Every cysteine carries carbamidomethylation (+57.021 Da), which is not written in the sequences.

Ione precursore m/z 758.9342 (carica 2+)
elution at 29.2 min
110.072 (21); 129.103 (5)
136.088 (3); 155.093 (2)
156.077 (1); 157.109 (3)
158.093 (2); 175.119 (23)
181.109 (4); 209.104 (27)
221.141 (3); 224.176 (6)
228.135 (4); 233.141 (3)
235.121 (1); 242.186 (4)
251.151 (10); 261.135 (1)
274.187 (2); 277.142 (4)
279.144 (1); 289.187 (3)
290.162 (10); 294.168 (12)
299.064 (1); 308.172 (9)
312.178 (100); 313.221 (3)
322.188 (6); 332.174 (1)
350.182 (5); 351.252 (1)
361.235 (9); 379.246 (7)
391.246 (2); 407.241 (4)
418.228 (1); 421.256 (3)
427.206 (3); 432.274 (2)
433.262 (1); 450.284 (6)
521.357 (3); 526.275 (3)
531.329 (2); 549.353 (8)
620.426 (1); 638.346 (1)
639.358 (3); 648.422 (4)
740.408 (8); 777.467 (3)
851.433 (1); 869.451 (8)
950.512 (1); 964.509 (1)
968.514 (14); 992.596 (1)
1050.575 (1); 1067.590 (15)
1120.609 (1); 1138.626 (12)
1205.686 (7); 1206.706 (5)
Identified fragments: 312.178 (y2), 209.104 (int. HA), 175.119 (y1), 110.072 (immonium H), 1067.590 (y9), 968.514 (y8), 294.168 (y2-H2O), 1138.626 (y10), 251.151 (int. LH), 308.172 (int. HAV), 361.235 (b3-H2O), 740.408 (y6), 869.451 (y7), 549.353 (b5), 1205.686 (b11), 379.246 (b3), 224.176 (b2-H2O), 322.188 (int. LHA), 450.284 (b4), 181.109 (int. HA-CO), 242.186 (b2), 648.422 (b6), 407.241 (int. HAVV), 421.256 (int. LHAV), 157.109 (y1-H2O), 521.357 (a5), 639.358 (y5), 777.467 (b7), 427.206 (y3), 526.275 (y4), 158.093 (y1-NH3), 432.274 (b4-H2O), 638.346 (y11++), 1120.609 (y10-H2O), 950.512 (y8-H2O), 620.426 (a6), 851.433 (y7-H2O), 351.252 (a3)
Matches:
1. KLHAVVETLVN[Deamidated]HR, probability 99%
Mods: deamidation on N11; Elemental formula: C67H113N21O19; Calculated mass: 1515.8522 Da; Error: +1.1 ppm; Share of listed intensity explained: 84%; Taxon: Homo sapiens; Measured neutral mass: 1515.854 Da; Residues whose order the peaks leave open: K1-L2

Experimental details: Species: Homo sapiens. Protease: trypsin. Peptide fragmentation: HCD.